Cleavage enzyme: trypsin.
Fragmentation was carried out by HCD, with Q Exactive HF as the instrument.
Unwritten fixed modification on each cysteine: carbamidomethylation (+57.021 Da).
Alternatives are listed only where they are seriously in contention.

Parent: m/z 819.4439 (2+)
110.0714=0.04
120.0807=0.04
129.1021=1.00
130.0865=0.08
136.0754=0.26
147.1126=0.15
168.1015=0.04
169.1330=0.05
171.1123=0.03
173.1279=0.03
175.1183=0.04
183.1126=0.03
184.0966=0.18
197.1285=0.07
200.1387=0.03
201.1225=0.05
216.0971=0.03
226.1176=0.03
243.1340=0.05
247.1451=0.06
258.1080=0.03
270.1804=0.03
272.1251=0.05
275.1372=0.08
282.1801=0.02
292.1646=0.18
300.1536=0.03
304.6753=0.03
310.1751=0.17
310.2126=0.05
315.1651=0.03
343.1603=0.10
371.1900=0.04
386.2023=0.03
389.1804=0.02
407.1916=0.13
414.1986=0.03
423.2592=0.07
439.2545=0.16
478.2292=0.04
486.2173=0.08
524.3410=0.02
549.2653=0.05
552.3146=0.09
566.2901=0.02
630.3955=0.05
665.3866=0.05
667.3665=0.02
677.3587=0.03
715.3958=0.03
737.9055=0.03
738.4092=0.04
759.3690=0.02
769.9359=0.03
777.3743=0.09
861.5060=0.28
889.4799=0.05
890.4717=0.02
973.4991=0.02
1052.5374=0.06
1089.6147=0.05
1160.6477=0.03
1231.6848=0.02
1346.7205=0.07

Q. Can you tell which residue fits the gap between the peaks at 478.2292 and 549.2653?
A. Observed 71.0361, residue mass 71.0371, matched to alanine (A).

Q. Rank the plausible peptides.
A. YKDAAK(+100.02)PVIELYK - very high, 99%

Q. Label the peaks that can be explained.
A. 129.1021 (y1-H2O), 130.0865 (y1-NH3), 136.0754 (Y immonium), 147.1126 (y1), 258.1080 (int DAA), 275.1372 (b2-NH3), 292.1646 (b2), 310.1751 (y2), 310.2126 (int PVI), 315.1651 (int KDA), 371.1900 (int AAK(+100.02)), 386.2023 (int KDAA), 389.1804 (b3-H2O), 407.1916 (b3), 423.2592 (y3), 439.2545 (int PVIE), 478.2292 (b4), 486.2173 (int DAAK(+100.02)), 549.2653 (b5), 665.3866 (y5), 715.3958 (int PVIELY), 737.9055 (y12++), 738.4092 (y12++ 13C), 759.3690 (b6-H2O), 777.3743 (b6), 861.5060 (y7), 973.4991 (b8), 1089.6147 (y8), 1160.6477 (y9), 1231.6848 (y10), 1346.7205 (y11)

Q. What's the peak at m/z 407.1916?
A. That's b3 at m/z 407.1916, in other words the first 3 residues (YKD), charge 1+.

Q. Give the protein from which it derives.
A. Adenylate kinase 4, mitochondrial (Ak4, Q9WUR9), residues 174 to 186.

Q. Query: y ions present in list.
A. y1, y2, y3, y5, y7, y8, y9, y10, y11 and y12.

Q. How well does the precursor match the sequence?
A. The expected m/z is 819.4429, making the error +1.2 ppm.